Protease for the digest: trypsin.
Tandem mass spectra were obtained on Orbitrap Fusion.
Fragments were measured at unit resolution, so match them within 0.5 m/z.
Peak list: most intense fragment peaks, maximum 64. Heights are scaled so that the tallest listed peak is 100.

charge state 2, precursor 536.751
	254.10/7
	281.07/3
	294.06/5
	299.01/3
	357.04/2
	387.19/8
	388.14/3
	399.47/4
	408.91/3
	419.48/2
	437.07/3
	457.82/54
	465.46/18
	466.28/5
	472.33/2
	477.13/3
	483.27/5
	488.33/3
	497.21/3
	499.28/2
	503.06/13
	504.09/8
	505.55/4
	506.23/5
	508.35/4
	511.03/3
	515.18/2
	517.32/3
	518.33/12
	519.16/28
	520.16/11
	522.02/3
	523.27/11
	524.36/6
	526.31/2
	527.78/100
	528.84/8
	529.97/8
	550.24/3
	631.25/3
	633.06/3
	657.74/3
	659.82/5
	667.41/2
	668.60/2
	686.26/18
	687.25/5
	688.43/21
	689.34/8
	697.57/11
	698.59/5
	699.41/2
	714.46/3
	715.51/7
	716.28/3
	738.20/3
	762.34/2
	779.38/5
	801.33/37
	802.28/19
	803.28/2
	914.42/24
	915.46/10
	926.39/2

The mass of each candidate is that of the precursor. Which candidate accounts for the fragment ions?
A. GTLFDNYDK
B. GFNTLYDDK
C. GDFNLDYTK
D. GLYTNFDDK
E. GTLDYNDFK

Option E, GTLDYNDFK. The number of matched b and y ions is 6 for A, 2 for B, 3 for C, 3 for D and 12 for E.

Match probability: 99%
Fragment assignments: prec-H2O++ 527.78, y7++ 457.82, y6 801.33, y7 914.42, y6 iso1 802.28, y5 686.26, y4 523.27, y7 iso1 915.46, b4 387.19, b3-H2O 254.10, y4-NH3 506.23, b7 779.38, y5 iso1 687.25, b5 550.24, b4 iso1 388.14, b7-NH3 762.34, b8 926.39